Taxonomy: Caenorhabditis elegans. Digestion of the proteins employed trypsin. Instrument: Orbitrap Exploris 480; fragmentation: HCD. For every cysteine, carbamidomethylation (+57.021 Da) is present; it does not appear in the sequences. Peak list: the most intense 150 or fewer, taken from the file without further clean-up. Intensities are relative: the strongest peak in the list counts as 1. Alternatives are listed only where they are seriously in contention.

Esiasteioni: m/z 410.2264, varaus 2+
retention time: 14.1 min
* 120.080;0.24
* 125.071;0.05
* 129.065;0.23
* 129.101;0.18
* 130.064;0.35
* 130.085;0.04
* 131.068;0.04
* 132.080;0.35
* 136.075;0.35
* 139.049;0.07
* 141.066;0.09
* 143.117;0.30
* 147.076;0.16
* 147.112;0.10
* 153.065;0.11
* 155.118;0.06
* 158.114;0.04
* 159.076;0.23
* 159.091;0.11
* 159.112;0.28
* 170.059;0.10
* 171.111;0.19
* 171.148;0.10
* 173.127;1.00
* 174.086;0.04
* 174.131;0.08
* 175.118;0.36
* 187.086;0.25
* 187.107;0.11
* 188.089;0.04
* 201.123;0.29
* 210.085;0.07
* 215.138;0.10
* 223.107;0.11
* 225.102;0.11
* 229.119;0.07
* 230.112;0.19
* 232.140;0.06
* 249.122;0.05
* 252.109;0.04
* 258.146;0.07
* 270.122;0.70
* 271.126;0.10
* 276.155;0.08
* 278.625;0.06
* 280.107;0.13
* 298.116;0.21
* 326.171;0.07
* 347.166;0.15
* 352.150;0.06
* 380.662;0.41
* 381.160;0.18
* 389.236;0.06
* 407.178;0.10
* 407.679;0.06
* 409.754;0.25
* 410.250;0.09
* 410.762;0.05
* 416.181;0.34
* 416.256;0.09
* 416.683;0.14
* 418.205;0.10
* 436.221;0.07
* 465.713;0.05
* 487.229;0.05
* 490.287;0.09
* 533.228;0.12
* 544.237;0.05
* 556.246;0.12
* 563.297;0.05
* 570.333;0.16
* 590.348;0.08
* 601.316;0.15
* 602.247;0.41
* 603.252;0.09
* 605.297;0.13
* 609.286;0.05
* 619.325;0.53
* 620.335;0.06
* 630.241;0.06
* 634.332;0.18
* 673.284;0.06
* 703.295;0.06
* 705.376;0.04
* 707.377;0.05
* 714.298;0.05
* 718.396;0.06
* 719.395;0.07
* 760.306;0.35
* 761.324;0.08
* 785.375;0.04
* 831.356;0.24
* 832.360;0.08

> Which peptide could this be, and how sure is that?
TVETLEK
Match confidence: confident

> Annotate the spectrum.
173.127 is a2 | 619.325 is y5 | 201.123 is b2 | 129.101 is y1-H2O | 601.316 is y5-H2O | 147.112 is y1 | 490.287 is y4 | 276.155 is y2 | 174.131 is a2 isotope | 258.146 is y2-H2O | 718.396 is y6 | 389.236 is y3 | 130.085 is y1-NH3